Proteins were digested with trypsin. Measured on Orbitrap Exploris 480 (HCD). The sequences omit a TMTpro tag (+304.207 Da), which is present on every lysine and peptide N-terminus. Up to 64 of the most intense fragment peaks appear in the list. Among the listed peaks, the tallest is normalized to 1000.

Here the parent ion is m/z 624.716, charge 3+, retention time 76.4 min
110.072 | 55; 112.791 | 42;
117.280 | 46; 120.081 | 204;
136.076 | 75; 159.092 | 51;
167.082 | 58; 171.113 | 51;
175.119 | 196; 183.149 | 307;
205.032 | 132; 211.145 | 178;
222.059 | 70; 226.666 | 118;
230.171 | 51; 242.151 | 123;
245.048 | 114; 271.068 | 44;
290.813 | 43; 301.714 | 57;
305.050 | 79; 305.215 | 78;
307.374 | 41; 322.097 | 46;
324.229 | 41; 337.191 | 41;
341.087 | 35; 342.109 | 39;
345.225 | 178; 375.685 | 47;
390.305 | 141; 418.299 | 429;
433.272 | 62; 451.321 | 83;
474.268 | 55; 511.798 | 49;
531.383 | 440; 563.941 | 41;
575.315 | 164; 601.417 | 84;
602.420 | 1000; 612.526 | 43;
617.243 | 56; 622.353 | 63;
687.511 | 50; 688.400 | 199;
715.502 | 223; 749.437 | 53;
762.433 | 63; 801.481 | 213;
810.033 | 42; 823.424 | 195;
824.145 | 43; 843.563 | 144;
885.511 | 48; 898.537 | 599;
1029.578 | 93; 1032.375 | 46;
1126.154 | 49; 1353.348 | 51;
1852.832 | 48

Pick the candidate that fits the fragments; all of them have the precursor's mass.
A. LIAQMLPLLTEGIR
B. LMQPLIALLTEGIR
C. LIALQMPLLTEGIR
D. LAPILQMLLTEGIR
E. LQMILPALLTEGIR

Answer: C

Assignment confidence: 99%
Peak labels: 602.420 (b3), 898.537 (y8), 531.383 (b2), 418.299 (b1), 183.149 (internal-PL-28), 715.502 (b4), 801.481 (y7), 688.400 (y6), 175.119 (y1), 345.225 (y3), 211.145 (internal-PL), 575.315 (y5), 843.563 (b5), 390.305 (a1), 242.151 (internal-LQ), 1029.578 (y9), 305.215 (tag ion), 474.268 (y4), 171.113 (internal-GI), 687.511 (a4), 324.229 (internal-PLL)